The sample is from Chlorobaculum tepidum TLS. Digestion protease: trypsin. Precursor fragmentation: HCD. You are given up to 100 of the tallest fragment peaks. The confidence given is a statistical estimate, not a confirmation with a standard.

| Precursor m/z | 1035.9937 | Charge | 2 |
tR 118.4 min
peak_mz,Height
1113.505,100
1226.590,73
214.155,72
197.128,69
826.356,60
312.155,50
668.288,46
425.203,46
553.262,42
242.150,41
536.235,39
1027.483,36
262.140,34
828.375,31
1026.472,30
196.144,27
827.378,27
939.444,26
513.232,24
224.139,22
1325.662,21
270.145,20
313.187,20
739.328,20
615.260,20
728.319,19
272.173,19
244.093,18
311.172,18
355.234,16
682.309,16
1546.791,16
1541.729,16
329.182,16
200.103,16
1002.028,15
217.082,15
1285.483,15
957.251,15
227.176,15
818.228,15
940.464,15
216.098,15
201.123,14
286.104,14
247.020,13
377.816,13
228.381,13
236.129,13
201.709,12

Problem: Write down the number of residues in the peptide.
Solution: 19 residues long.

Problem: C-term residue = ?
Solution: K, lysine.

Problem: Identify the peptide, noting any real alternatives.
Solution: QLSSDTNVLSSLSADQYDK
Match confidence: 99%

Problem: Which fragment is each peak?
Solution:
262.14	y2 +DK
425.20	y3 +Y
553.26	y4 +Q
668.29	y5 +D
739.33	y6 +A
826.36	y7 +S
939.44	y8 +L
1026.47	y9 +S
1113.51	y10 +S
1226.59	y11 +L
1325.66	y12 +V
242.15	b2 +QL
329.18	b3 +S
536.24	y4-NH3
224.14	b2-H2O
311.17	b3-H2O
312.16	b3-NH3
513.23	b5-H2O
615.26	b6-NH3
728.32	b7-H2O
828.38	b8-NH3
214.16	a2
1027.48	prec-NH3(2+)
201.12	internal-LS
216.10	internal-TN
217.08	internal-DT
244.09	internal-DQ

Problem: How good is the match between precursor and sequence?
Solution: A theoretical m/z of 1035.9949 puts the error at -1.2 ppm.

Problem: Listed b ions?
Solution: b2 and b3.

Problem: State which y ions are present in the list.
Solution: y2, y3, y4, y5, y6, y7, y8, y9, y10, y11 and y12.

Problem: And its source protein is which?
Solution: POTRA domain-containing protein (CT1669, Q8KBW3), residues 366 to 384.